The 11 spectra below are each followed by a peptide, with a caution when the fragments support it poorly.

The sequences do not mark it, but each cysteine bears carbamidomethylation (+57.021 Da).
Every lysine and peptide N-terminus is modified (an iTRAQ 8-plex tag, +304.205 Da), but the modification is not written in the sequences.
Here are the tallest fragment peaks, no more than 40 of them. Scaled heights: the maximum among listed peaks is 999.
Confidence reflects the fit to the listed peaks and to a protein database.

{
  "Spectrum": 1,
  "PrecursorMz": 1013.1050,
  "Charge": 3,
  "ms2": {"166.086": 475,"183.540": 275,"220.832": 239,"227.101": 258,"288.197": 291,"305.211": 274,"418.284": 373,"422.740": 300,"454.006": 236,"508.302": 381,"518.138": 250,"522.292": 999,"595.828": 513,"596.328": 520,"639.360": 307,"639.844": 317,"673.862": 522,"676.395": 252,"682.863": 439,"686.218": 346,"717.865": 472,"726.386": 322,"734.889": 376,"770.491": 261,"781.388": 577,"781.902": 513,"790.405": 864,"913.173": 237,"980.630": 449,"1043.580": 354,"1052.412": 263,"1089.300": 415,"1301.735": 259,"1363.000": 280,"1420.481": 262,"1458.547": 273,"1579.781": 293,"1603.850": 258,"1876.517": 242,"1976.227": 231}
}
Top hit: SRQPAAQFSSSQPENDDDGDDDFGF via the M+1 peak (confidence 75%); SRQPAAQFSSSQPEN(deam)DDDGDDDFGF (confidence 10%)
Protein: Uncharacterized protein (PHATRDRAFT_47874, B7G577) | Organism: Phaeodactylum tricornutum
Marked peaks, taking the likeliest candidate:
- y1, 166.086
- internal PE, 227.101
- tag ion, 305.211
- b5(2+), 422.740
- b7(2+), 522.292
- b8(2+), 595.828
- b8(2+)+i, 596.328
- b9(2+), 639.360
- b10-18(2+), 673.862
- b3, 676.395
- b10(2+), 682.863
- internal PENDDD, 686.218
- b11-17(2+), 717.865
- b11(2+), 726.386
- b12-18(2+), 781.388
- b12-17(2+), 781.902
- b12(2+), 790.405
- b7, 1043.580
- b12, 1579.781

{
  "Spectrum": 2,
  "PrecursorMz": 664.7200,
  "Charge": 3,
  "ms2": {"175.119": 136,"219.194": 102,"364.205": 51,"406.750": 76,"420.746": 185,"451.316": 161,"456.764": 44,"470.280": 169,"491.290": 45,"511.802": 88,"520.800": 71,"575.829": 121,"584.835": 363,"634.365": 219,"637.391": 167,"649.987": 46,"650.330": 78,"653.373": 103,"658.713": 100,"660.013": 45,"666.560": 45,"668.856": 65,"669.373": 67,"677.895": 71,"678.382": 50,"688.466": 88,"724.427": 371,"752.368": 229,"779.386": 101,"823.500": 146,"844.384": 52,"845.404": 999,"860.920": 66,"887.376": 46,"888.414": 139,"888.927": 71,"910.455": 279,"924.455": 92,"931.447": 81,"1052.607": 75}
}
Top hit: LGHDIVTQVSWK via the M+1 peak (confidence 50%); LGHDLVTQVSWK via the M+1 peak (confidence 50%)
Marked peaks, taking the likeliest candidate:
- b4(2+), 364.205
- b5(2+), 420.746
- y1, 451.316
- b6(2+), 470.280
- b7-18(2+), 511.802
- b7(2+), 520.800
- b8-18(2+), 575.829
- b8(2+), 584.835
- b9(2+), 634.365
- y2, 637.391
- p-17(3+), 658.713
- b10-17(2+), 669.373
- b10(2+), 677.895
- y3, 724.427
- y4, 823.500
- y6, 1052.607

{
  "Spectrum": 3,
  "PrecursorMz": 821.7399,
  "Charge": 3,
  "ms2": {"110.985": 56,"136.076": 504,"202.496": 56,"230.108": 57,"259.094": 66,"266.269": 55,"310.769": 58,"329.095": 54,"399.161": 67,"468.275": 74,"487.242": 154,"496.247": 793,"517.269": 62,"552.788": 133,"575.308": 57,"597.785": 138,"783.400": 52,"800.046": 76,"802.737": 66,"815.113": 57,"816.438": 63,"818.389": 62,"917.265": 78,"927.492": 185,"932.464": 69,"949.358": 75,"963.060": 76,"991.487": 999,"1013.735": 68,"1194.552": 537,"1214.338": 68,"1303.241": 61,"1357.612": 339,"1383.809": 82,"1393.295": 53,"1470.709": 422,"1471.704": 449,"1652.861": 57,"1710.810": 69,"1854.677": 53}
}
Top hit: YFTDTFDYLPM(ox)TAVVSDR via the M+2 peak (confidence 90%)
Bonds covered: 6 of 17 | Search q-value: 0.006 | Protein: Serine/threonine-protein phosphatase (PTTT1_LOCUS25775, A0A8J9TDW4) | Organism: Phaeodactylum tricornutum
Marked peaks:
- imm Y, 136.076
- b1, 468.275
- y9-18(2+), 487.242
- y9(2+), 496.247
- y10(2+), 552.788
- y5, 575.308
- y9-64, 927.492
- b5, 932.464
- y9, 991.487
- b7, 1194.552
- b8, 1357.612
- b9, 1470.709
- b9+i, 1471.704

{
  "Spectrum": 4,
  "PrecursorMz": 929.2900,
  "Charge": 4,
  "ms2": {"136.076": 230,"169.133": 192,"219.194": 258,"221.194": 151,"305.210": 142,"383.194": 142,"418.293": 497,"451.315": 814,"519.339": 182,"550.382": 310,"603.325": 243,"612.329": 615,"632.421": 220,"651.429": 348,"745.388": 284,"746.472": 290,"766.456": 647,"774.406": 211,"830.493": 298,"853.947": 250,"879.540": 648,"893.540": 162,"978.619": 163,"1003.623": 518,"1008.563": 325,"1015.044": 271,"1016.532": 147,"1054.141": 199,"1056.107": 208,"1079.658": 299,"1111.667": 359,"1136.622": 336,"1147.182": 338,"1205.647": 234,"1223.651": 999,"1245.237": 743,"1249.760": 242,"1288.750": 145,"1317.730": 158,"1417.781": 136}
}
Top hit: ITINFDQSPVADTPNKIGITVIDTVK via the M+2 peak (confidence 99%)
Bonds covered: 20 of 25 | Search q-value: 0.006 | Protein: Methionine synthase (PTTT1_LOCUS31673, A0A8J9X531) | Organism: Phaeodactylum tricornutum
Marked peaks:
- tag ion, 305.210
- b1, 418.293
- y1, 451.315
- b2, 519.339
- y2, 550.382
- b3, 632.421
- y3, 651.429
- b4, 746.472
- y4, 766.456
- y18(3+), 830.493
- y5, 879.540
- b5, 893.540
- y6, 978.619
- y13(2+), 1003.623
- b6, 1008.563
- y14(2+), 1054.141
- y7, 1079.658
- y15(2+), 1111.667
- b7, 1136.622
- y16(2+), 1147.182
- b8-18, 1205.647
- b8, 1223.651
- y18(2+), 1245.237
- y9, 1249.760
- y19(2+), 1288.750

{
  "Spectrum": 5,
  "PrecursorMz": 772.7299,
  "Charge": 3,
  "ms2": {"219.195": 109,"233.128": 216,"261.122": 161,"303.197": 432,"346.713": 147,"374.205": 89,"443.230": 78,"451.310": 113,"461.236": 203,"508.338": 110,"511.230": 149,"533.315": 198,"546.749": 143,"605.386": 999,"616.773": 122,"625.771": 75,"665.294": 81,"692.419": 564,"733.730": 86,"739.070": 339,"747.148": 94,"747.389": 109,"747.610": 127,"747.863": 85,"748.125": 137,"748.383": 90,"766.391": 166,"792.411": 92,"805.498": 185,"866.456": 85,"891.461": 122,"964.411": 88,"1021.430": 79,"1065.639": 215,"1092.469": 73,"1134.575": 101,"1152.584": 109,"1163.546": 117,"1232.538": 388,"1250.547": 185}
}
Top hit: T(ph)N(deam)SYLGAASPYLSPGK via the M+1 peak (confidence 65%)
Marked peaks:
- internal PY-28, 233.128
- internal PY, 261.122
- y3(2+), 303.197
- y4(2+), 346.713
- internal PYL, 374.205
- y1, 451.310
- internal SPYL, 461.236
- y2, 508.338
- y7(2+), 533.315
- y3, 605.386
- y4, 692.419
- p-18(3+), 766.391
- y5, 805.498
- b5-98, 866.456
- b5, 964.411
- b6, 1021.430
- y7, 1065.639
- b7, 1092.469
- b9-98, 1152.584
- b8, 1163.546
- b9-18, 1232.538
- b9, 1250.547

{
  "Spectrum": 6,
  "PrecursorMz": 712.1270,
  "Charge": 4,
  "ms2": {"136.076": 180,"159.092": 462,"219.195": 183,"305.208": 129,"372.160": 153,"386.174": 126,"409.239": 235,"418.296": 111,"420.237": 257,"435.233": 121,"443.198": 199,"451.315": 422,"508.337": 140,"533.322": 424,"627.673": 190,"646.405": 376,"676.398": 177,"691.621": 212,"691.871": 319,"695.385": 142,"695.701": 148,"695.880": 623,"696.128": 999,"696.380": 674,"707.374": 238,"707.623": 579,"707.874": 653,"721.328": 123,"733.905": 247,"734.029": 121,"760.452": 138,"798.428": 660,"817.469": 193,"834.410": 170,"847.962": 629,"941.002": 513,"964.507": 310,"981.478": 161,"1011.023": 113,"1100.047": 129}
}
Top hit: DLLNGM(ox)WVEDSKHFIYPR via the M+1 peak (confidence 99%)
Bonds covered: 12 of 17 | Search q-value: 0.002 | Protein: Uncharacterized protein (PTTT1_LOCUS7803, A0A8J9S126) | Organism: Phaeodactylum tricornutum
Marked peaks:
- imm Y, 136.076
- imm W, 159.092
- b1, 420.237
- y3, 435.233
- b2, 533.322
- y12(3+), 627.673
- b3, 646.405
- y8(2+), 676.398
- y5, 695.385
- y14(3+), 695.701
- p-64(4+), 695.880
- p-64(4+)+i, 696.128
- p-64(4+)+2i, 696.380
- p-18(4+), 707.374
- p-17(4+), 707.623
- p-17(4+)+i, 707.874
- y9(2+), 733.905
- b4, 760.452
- y10(2+), 798.428
- b5, 817.469
- y11(2+), 847.962
- y12(2+), 941.002
- b6, 964.507
- y15(2+), 1100.047

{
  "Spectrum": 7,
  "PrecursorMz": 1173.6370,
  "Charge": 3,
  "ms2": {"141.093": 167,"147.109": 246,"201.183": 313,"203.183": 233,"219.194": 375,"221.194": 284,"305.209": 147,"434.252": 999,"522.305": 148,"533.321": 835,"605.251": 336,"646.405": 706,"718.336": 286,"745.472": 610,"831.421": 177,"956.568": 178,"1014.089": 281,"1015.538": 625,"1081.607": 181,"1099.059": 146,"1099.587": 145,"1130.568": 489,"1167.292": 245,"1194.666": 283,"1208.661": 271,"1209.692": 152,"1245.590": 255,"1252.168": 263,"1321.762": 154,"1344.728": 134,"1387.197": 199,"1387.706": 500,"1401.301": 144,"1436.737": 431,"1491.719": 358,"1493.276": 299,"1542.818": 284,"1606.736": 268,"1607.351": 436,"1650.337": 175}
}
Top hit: EVIVGSTAFISAKDFVDDLALLGRDEE via the M+1 peak (confidence 99%)
Bonds covered: 14 of 26 | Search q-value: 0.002 | Protein: Uncharacterized protein (UNC18, B7FYE7) | Organism: Phaeodactylum tricornutum
Marked peaks:
- tag ion, 305.209
- b1, 434.252
- b2, 533.321
- y5, 605.251
- b3, 646.405
- y6, 718.336
- b4, 745.472
- y7, 831.421
- b13(2+), 956.568
- b14(2+), 1014.089
- y9, 1015.538
- y17(2+), 1099.059
- y10, 1130.568
- p-18(3+), 1167.292
- b17(2+), 1194.666
- b9, 1208.661
- y11, 1245.590
- b18(2+), 1252.168
- b10, 1321.762
- y23(2+), 1387.197
- y23(2+)+i, 1387.706
- y24(2+), 1436.737
- y13, 1491.719
- y25(2+), 1493.276
- y26(2+), 1542.818
- y14, 1606.736

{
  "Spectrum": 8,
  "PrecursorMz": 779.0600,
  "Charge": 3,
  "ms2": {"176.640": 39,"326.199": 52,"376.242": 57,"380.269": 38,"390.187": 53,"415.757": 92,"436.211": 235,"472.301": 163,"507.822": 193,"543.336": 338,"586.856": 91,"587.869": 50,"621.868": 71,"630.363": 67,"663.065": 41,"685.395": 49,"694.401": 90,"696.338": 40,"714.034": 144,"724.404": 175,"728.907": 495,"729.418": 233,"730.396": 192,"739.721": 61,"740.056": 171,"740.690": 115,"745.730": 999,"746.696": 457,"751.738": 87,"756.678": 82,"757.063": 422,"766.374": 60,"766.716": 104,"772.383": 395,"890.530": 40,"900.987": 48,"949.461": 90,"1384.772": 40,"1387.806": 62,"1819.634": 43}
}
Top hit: RQQLLAASSQS(ph)PM(ox)VSSSR via the M+2 peak (confidence 98%)
Bonds covered: 9 of 17 | Protein: Uncharacterized protein (PTTT1_LOCUS38480, A0A8J9T9H6) | Organism: Phaeodactylum tricornutum
Marked peaks:
- y7(2+), 390.187
- b4(2+), 415.757
- y4, 436.211
- b5(2+), 472.301
- b6(2+), 507.822
- b7(2+), 543.336
- b8(2+), 586.856
- b9-17(2+), 621.868
- b9(2+), 630.363
- b10-18(2+), 685.395
- b10(2+), 694.401
- b11-98(2+), 728.907
- p-98(3+), 745.730
- p-18(3+), 772.383
- b14(2+), 949.461
- b10, 1387.806

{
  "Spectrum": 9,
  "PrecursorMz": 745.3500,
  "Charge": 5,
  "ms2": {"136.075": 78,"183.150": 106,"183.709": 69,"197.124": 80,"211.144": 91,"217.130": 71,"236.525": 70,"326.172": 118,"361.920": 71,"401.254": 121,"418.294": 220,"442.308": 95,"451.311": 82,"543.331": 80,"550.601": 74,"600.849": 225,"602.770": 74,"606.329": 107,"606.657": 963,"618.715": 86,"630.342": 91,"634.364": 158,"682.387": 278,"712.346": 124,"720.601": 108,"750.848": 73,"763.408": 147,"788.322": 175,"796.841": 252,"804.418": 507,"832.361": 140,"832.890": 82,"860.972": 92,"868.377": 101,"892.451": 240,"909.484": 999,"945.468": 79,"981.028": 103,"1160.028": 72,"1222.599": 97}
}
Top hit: LSEEES(ph)NESEDGAAAPLDEYDSDKK via the M+2 peak (confidence 55%); LSEEESNES(ph)EDGAAAPLDEYDSDKK via the M+2 peak (confidence 35%)
Protein: Purine permease (PHATRDRAFT_52619, B7GBV6) | Organism: Phaeodactylum tricornutum
Marked peaks, taking the likeliest candidate:
- imm Y, 136.075
- internal PL, 211.144
- b1, 418.294
- y2(2+), 442.308
- y1, 451.311
- y4(2+), 543.331
- y5(2+), 600.849
- y10(3+), 606.657
- y11(3+), 630.342
- b3, 634.364
- y6(2+), 682.387
- b4, 763.408
- y8(2+), 804.418
- y9(2+), 860.972
- b5, 892.451
- y10(2+), 909.484

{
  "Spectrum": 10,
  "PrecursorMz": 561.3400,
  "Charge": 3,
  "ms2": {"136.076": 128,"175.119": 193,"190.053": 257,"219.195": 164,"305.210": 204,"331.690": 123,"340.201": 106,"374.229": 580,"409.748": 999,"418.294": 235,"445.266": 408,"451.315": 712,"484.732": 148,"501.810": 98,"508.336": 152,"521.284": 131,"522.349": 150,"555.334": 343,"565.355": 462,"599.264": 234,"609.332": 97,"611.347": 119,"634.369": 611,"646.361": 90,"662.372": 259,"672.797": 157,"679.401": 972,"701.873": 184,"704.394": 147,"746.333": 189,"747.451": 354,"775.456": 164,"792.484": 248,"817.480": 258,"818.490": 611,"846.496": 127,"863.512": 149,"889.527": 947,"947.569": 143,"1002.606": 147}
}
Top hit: SEILAALNNK via the M+1 peak (confidence 99%)
Bonds covered: 8 of 9 | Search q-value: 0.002 | Protein: Clu domain-containing protein (PHATRDRAFT_43732, B7FT97) | Organism: Phaeodactylum tricornutum
Marked peaks:
- tag ion, 305.210
- y3-17(2+), 331.690
- y3(2+), 340.201
- y1, 451.315
- b2, 521.284
- p-17(3+), 555.334
- y2, 565.355
- b3, 634.369
- y3-17, 662.372
- y3, 679.401
- b4, 747.451
- y4-17, 775.456
- y4, 792.484
- b5, 818.490
- y5-17, 846.496
- y5, 863.512
- b6, 889.527
- b7, 1002.606

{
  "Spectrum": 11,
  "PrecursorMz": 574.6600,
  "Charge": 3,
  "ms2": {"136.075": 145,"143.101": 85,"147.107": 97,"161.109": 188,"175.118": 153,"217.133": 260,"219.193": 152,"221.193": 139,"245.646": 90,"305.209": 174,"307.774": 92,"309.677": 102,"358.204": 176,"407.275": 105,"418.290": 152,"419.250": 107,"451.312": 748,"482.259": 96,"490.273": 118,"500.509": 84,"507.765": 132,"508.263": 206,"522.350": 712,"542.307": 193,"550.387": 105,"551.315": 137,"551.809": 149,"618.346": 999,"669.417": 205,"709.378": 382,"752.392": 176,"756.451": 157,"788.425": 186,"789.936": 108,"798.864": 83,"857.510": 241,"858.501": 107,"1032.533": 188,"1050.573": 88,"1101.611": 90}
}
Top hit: NAQPFTSFAK via the M+3 peak (confidence 99%)
Bonds covered: 7 of 9 | Protein: Tripeptidyl-peptidase 2 (PHATRDRAFT_26948, B7FXC9) | Organism: Phaeodactylum tricornutum
Marked peaks:
- tag ion, 305.209
- b1, 419.250
- y1, 451.312
- y2, 522.350
- y7-18(2+), 542.307
- y7(2+), 551.315
- b3, 618.346
- y3, 669.417
- y4, 756.451
- y5, 857.510
- b7-18, 1032.533
- y7, 1101.611

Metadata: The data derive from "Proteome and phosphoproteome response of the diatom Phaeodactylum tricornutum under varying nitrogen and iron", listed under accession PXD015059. The origin of the sample is Phaeodactylum tricornutum. Proteolytic enzyme: trypsin. The instrument was LTQ Orbitrap Velos.